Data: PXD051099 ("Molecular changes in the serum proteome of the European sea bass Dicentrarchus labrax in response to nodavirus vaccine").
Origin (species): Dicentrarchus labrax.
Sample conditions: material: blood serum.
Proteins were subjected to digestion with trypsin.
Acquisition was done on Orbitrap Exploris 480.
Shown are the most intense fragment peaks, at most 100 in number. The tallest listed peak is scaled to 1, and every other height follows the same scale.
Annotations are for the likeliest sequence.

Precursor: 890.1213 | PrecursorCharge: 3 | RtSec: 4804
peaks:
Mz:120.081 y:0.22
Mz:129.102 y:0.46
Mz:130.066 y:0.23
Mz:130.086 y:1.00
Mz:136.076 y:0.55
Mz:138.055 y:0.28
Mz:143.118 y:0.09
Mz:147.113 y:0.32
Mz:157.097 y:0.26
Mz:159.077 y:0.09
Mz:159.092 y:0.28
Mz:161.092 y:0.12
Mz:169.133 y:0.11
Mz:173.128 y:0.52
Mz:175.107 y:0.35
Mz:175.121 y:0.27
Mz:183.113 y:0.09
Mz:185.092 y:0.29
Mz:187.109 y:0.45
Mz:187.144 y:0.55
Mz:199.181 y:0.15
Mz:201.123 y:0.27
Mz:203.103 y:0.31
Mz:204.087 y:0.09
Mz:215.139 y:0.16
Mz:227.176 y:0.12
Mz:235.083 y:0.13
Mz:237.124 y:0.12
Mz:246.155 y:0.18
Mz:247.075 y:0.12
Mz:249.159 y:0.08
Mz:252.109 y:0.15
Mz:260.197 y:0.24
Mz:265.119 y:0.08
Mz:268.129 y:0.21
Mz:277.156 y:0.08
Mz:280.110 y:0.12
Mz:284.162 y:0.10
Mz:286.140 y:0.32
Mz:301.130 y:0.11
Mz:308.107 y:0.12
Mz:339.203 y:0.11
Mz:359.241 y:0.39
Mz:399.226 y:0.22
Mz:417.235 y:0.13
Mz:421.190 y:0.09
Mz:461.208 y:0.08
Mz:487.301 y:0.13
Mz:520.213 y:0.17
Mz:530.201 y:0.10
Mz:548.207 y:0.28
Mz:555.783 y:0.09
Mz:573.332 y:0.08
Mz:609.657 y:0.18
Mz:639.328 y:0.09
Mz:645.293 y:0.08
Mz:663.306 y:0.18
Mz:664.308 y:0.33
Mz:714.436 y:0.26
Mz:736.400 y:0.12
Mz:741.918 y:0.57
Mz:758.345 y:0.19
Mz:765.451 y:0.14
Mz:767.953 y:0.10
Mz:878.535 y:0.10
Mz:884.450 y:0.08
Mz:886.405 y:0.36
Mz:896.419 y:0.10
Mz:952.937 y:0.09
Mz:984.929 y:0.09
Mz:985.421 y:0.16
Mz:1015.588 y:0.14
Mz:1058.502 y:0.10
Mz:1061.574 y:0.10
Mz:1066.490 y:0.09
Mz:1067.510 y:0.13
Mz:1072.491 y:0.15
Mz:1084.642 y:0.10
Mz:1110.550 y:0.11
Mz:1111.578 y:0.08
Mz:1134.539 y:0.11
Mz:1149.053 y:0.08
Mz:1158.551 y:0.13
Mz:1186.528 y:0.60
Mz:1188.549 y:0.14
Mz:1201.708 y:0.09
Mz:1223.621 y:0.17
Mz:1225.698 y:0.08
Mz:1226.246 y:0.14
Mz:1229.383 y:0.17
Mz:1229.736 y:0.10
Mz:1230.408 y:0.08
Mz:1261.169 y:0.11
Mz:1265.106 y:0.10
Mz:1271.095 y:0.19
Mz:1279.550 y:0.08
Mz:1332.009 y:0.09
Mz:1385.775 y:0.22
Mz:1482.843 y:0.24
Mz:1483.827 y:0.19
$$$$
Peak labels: 147.11 y1 +K, 260.20 y2 +L, 187.14 y3²⁺ +I, 765.45 y6 +TQY, 878.54 y7 +I, 1015.59 y8 +H, 1385.78 y12, 1482.84 y13 +P, 741.92 y13²⁺, 548.21 b5, 758.35 b7 +PI, 886.41 b8 +Q, 1072.49 b9 +W, 1186.53 b10 +N, 129.10 y1-H2O, 130.09 y1-NH3, 530.20 b5-H2O, 1058.50 b19-NH3²⁺, 520.21 a5, 884.45 precursor-NH3³⁺, 339.20 PIQ internal, 639.33 PIQWN internal, 136.08 Y immonium, 159.09 W immonium
Sequence: [Gln->pyro-Glu]-QPDSHPIQWNPPSSVHITQYILK, near certain
Chemical formula: C123H182N32O35
Intensity explained: 37%
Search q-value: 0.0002
Taxon: Dicentrarchus labrax
Neutral mass: 2667.342 Da
Residues the ladder does not order: Q1-H5, P6-I7, P12-V15, T18-Y20